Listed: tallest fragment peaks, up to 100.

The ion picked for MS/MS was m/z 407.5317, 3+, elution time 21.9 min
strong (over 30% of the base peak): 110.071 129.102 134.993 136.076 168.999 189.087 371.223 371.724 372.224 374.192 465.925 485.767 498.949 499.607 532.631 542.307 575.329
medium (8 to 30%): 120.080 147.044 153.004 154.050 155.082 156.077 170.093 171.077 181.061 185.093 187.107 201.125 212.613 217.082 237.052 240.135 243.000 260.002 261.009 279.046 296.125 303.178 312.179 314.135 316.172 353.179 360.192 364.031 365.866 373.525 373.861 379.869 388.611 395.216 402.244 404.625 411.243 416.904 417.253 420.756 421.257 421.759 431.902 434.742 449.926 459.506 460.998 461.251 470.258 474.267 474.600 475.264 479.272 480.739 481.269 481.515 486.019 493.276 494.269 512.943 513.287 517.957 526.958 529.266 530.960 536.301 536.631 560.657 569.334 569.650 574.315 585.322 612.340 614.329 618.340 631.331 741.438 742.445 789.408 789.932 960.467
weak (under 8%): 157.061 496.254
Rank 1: YPGNGTGYVRH (0.90)
Monoisotopic mass: 1219.5734 Da
Error: -0.1 ppm
Intensity explained: 14%
Bonds covered: 8 of 10
Residues whose order the peaks leave open: G3-N4, G5-T6
Annotation: 110.071 (immonium H), 136.076 (immonium Y), 156.077 (y1), 312.179 (y2), 316.172 (y5++), 353.179 (y10+++), 411.243 (y3), 480.739 (y9++), 529.266 (y10++), 574.315 (y4), 631.331 (y5), 789.408 (y7), 960.467 (y9)

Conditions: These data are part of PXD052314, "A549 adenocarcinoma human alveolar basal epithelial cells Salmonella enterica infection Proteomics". Species listed for the study: Escherichia coli and Homo sapiens. Sample conditions: strain: A549; material: cells. Enzyme field: none; sample not digested. Which instrument and fragmentation? Orbitrap Exploris 480 and HCD.